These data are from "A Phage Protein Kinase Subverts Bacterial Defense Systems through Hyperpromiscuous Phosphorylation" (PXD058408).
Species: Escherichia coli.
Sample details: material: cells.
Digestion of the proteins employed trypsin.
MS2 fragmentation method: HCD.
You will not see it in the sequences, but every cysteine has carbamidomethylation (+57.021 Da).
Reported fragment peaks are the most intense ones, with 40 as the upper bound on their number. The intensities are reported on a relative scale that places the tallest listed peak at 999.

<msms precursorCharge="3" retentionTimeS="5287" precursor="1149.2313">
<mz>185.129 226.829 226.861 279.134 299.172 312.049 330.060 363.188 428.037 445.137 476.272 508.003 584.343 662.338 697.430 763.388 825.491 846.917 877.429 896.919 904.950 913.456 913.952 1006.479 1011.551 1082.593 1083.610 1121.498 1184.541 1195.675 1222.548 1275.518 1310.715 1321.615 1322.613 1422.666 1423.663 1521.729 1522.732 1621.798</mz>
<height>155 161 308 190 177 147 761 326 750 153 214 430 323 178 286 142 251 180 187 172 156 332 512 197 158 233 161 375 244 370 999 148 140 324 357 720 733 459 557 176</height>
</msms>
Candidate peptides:
* KVNEILQADAINGTDNEVVTVTDENTGEISEK, 0.99
Formula: C143H237N39O59
Calculated monoisotopic mass: 3444.6744 Da
Mass error: -0.7 ppm
Observed mass: 3444.672 Da
Order not fixed by the main ion series: K1-I5, A8-D9, N12-E17, G27-E28, S30-K32
Peak identities:
185.129  int. AI
299.172  int. AIN
363.188  y3
476.272  y4
584.343  b5
662.338  y6
697.430  b6
763.388  y7
825.491  b7
877.429  y8
904.950  b17-NH3(2+)
913.456  b17(2+)
913.952  b17(2+) isotope
1006.479  y9
1011.551  b9
1082.593  b10
1121.498  y10
1195.675  b11
1222.548  y11
1321.615  y12
1322.613  y12 isotope
1422.666  y13
1423.663  y13 isotope
1521.729  y14
1522.732  y14 isotope